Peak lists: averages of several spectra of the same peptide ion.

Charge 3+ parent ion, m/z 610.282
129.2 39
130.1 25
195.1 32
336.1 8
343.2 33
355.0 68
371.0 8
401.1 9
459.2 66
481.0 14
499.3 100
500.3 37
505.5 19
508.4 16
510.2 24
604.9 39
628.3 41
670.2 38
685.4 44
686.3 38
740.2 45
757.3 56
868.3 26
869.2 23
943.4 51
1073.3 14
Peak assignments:
336.1,b6++
343.2,b3
499.3,y4
500.3,y4 M+1
628.3,y5
670.2,b6
740.2,b7-NH3
757.3,b7 or y6
868.3,b8-H2O
943.4,y8
Sequence: ADRDPDSEGEEEPVKR
Chance of being right: 0.90
Theoretical neutral mass: 1827.8235 Da
Backbone bonds with an ion: 5 of 15
Order not fixed by the main ion series: A1-R3, D4-D6, S7-E8, G9-E11, P13-R16

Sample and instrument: Sample species: Zea mays. The spectra were recorded with HCD fragmentation. Fragments were measured at unit resolution, so match them within 0.5 m/z.